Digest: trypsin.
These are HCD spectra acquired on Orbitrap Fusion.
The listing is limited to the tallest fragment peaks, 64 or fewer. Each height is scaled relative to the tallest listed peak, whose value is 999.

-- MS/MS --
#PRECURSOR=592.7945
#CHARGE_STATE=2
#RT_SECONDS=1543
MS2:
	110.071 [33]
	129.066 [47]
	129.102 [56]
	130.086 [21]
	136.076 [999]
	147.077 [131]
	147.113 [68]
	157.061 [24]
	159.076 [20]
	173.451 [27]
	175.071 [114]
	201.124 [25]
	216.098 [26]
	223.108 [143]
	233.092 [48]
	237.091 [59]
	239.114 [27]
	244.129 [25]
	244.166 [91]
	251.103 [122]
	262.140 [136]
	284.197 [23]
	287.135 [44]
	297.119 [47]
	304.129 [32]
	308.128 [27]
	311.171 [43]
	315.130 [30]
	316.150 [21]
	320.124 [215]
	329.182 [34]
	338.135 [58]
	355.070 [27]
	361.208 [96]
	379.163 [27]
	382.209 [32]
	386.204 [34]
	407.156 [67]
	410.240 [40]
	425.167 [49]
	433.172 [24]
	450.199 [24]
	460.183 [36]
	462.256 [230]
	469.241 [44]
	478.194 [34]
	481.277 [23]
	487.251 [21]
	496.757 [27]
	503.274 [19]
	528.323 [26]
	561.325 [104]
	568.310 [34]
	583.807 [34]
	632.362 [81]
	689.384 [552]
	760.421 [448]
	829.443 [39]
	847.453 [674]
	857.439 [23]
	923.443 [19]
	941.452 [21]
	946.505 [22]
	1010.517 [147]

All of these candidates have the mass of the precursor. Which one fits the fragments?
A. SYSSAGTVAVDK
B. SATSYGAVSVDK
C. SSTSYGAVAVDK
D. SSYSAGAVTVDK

D fits best. Ion types: b and y; matched: 11 for A, 5 for B, 6 for C and 14 for D.

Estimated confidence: high, 99%
Peak identities: 129.066 is int. AG, 129.102 is y1-H2O, 130.086 is y1-NH3, 136.076 is imm(Y), 147.077 is a2, 147.113 is y1, 157.061 is b2-H2O, 159.076 is int. SA, 175.071 is b2, 201.124 is int. VT, 216.098 is int. SAG, 223.108 is int. SY-CO, 233.092 is int. SY-H2O, 244.129 is y2-H2O, 251.103 is int. SY, 262.140 is y2, 287.135 is int. SAGA, 316.150 is int. TVD, 320.124 is b3-H2O, 329.182 is int. GAVT, 338.135 is b3, 361.208 is y3, 379.163 is int. YSAG, 407.156 is b4-H2O, 425.167 is b4, 462.256 is y4, 478.194 is b5-H2O, 496.757 is y10-H2O^2+, 561.325 is y5, 632.362 is y6, 689.384 is y7, 760.421 is y8, 829.443 is y9-H2O, 847.453 is y9, 923.443 is b10, 1010.517 is y10